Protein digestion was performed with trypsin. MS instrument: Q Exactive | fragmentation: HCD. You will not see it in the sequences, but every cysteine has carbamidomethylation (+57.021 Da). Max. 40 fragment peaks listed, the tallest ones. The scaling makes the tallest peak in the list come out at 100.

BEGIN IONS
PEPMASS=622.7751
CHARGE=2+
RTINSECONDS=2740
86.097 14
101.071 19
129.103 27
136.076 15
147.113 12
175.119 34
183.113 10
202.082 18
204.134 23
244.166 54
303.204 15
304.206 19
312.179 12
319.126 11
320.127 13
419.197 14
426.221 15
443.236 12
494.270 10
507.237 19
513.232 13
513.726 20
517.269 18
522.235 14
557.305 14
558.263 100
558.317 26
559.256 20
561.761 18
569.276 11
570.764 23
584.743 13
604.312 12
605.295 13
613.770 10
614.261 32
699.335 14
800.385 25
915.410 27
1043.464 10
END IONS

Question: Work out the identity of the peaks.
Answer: 175.119 (y1), 312.179 (y2), 426.221 (y3), 699.335 (y5), 800.385 (y6), 915.410 (y7), 1043.464 (y8), 522.235 (y8 2+), 202.082 (b2), 513.232 (y8-H2O 2+), 513.726 (y8-NH3 2+), 613.770 (parent-H2O 2+), 614.261 (parent-NH3 2+), 86.097 (imm. L/I), 101.071 (imm. Q)

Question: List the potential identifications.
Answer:
* SNQDTCLNHR: 99%

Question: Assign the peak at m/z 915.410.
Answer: The ion y7 accounts for m/z 915.410: the last 7 residues (DTCLNHR), charge 1+.